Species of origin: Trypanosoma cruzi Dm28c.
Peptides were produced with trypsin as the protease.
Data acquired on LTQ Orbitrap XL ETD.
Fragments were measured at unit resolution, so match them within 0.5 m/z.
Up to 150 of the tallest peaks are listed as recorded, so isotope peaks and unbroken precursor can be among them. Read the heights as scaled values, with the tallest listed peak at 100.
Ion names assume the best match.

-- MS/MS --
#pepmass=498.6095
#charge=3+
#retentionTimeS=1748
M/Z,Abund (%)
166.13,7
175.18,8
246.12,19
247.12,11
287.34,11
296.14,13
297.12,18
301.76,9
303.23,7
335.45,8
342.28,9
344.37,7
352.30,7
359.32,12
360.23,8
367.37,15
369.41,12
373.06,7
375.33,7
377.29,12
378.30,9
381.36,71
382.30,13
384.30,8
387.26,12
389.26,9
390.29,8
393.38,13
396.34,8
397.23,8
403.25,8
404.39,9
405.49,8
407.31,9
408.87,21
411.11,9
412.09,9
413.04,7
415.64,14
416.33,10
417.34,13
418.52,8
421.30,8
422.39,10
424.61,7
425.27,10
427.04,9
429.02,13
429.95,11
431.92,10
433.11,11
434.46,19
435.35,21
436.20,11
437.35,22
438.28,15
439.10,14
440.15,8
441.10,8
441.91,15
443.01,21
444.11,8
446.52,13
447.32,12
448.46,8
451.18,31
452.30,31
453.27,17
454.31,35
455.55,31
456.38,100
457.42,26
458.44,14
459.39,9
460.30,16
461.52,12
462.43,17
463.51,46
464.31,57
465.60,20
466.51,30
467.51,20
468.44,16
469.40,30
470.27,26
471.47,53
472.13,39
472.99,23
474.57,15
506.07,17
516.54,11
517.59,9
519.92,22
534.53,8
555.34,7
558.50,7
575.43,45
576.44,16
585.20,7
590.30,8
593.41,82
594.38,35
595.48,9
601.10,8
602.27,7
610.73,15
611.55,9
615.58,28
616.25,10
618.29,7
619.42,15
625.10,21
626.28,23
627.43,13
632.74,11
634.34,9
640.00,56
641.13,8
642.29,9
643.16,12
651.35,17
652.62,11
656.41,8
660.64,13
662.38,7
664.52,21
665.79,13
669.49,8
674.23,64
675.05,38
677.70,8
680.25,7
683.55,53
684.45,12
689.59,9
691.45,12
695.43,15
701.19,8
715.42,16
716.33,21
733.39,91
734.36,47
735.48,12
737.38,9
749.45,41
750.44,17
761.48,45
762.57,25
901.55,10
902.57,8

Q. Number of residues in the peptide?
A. The peptide is 13 residues long.

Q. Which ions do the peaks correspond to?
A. 246.12 is y2, 359.32 is y3, 456.38 is y4, 593.41 is y5, 664.52 is y6, 761.48 is y7, 381.36 is y7^2+, 683.55 is y12^2+, 377.29 is b3, 619.42 is b5, 733.39 is b6, 901.55 is b8, 451.18 is b8^2+, 519.92 is b9^2+, 625.10 is b11^2+, 674.23 is b12^2+, 575.43 is y5-H2O, 457.42 is y4 isotope, 576.44 is y5-H2O isotope, 594.38 is y5 isotope, 734.36 is b6 isotope, 762.57 is y7 isotope

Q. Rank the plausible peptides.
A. KTM[Oxidation]EINPAHPIVK
ID confidence: very strong, 99%

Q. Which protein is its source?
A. Heat shock-like 85 kDa protein (P06660), residues 607 to 619; number of other genes with the same peptide: 15.

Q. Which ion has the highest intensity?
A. m/z 456.38 represents y4, namely the last 4 residues (PIVK), charge 1+.

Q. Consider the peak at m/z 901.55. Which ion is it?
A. The signal at m/z 901.55 corresponds to b8, namely the first 8 residues (KTMEINPA), charge 1+.